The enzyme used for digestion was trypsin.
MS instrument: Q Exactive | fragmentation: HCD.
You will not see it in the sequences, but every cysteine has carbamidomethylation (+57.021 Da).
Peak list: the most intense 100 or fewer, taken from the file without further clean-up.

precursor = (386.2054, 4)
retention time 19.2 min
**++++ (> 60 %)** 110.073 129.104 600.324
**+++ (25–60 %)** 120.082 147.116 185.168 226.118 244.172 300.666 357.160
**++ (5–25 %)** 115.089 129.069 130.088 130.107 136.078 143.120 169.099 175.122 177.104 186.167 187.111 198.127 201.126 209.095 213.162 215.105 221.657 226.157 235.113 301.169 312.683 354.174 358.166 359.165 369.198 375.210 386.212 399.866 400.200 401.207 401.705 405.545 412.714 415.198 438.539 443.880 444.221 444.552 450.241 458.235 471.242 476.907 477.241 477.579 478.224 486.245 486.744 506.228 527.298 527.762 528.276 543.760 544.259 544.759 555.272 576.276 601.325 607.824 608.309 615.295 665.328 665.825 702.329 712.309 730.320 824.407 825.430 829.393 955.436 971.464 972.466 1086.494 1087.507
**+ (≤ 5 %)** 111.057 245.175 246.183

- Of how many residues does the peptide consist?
  The peptide has 13 residues.

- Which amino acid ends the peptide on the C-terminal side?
  K, that is, lysine.

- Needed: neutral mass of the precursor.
  By the relation M = (m/z − 1.00728) × 4, M is 1540.792 Da.

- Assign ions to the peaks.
  y1 (147.116), y2 (244.172), y3 (375.210), y5 (600.324), y5(2+) (300.666), y6(2+) (369.198), y7 (824.407), y7(2+) (412.714), y8 (971.464), y8(2+) (486.245), y9 (1086.494), y9(2+) (543.760), y10(3+) (405.545), y11(2+) (665.328), y11(3+) (443.880), y12(3+) (476.907), b2 (213.162), y1-H2O (129.104), y1-NH3 (130.088), y2-H2O (226.157), a2 (185.168), int. VD-CO (187.111), int. VD (215.105), int. PQM (357.160), int. DKDF (506.228), H immonium (110.073), F immonium (120.082), y1-H2O iso1 (130.107), y2 iso1 (245.175), y5(2+) iso1 (301.169), int. PQM iso1 (358.166), y12(3+) iso1 (477.241), y12(3+) iso2 (477.579), y8(2+) iso1 (486.744), y9(2+) iso1 (544.259), y9(2+) iso2 (544.759), y5 iso1 (601.325), y11(2+) iso1 (665.825), y8 iso1 (972.466)

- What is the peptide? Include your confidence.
  IVDKDFSHPQMPK
Match probability: 0.99